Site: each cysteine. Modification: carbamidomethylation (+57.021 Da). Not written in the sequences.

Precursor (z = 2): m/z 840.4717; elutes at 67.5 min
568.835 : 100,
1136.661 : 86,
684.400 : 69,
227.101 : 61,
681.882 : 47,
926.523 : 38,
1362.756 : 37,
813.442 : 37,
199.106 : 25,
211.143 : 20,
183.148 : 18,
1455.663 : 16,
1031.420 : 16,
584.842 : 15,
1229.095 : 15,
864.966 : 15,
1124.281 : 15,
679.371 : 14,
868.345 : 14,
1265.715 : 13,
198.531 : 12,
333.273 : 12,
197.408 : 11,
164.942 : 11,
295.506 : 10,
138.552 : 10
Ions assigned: 684.400: y6 | 813.442: y7 +E | 926.523: y8 +L | 1136.661: y10 +PL | 568.835: y10(2+) | 1265.715: y11 +E | 1362.756: y12 +P | 681.882: y12(2+) | 183.148: IP-CO internal | 199.106: PE-CO internal | 211.143: IP internal | 227.101: PE internal
Putative peptide: FGIPEPLLEPLAVER
Probability correct: 90%
Modifications: none
Calculated monoisotopic mass: 1678.9294 Da
Share of listed intensity explained: 75%
Bond coverage: 6 of 14
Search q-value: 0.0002
Protein: 3-beta hydroxysteroid dehydrogenase/isomerase family protein (MSMEG_5228, A0R2T6)
Residues: 293-307
Species: Mycolicibacterium smegmatis
Precursor neutral mass: 1678.929 Da
Residues the ladder does not order: F1-I3, P6-L7, P10-R15

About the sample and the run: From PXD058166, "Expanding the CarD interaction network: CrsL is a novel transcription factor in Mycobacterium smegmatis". The sample was prepared from Mycolicibacterium smegmatis. Conditions of this sample: material: cells; genotype: wild type (untagged); time: stationary phase (24 h); medium: Middlebrook 7H9 with 0.2% glycerol and 0.05% Tween 80; extract: anti-FLAG immunoprecipitation eluate. Digestion protease: trypsin. Instrument = Orbitrap Fusion Lumos; fragmentation = HCD.